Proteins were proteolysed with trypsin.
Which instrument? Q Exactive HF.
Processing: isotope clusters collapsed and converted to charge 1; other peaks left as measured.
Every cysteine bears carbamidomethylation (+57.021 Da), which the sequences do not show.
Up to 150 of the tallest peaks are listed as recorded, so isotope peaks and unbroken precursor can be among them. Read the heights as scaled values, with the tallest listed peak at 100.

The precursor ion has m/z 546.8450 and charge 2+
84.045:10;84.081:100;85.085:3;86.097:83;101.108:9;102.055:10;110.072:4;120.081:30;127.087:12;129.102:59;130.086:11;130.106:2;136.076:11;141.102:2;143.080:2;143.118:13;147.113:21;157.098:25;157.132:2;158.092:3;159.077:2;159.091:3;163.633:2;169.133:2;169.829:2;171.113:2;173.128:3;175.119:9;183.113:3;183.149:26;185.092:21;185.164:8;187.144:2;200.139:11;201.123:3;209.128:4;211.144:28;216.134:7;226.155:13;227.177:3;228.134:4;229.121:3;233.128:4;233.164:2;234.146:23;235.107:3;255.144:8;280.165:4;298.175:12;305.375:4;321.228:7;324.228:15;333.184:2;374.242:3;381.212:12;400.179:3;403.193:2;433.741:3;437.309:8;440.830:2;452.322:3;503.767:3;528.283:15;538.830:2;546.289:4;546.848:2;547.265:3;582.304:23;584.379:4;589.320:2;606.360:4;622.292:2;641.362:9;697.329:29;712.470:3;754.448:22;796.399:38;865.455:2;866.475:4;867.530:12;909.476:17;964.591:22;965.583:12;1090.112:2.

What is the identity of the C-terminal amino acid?
K, lysine.

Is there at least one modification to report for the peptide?
Nope.

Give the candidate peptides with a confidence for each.
KPLIIFFSK - high, 99%

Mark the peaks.
84.08 immonium K-NH3, 85.09 immonium K-NH3 isotope, 86.10 immonium L/I, 101.11 a1, 120.08 immonium F, 129.10 y1-H2O, 130.09 y1-NH3, 130.11 y1-H2O isotope, 147.11 y1, 209.13 b2-NH3, 216.13 y2-H2O, 226.16 b2, 234.15 y2, 321.23 b3-H2O, 324.23 int. PLI, 374.24 int. IIF, 381.21 y3, 437.31 int. PLII, 452.32 b4, 528.28 y4, 546.85 prec²⁺, 584.38 int. PLIIF, 641.36 y5, 712.47 b6, 754.45 y6, 867.53 y7, 964.59 y8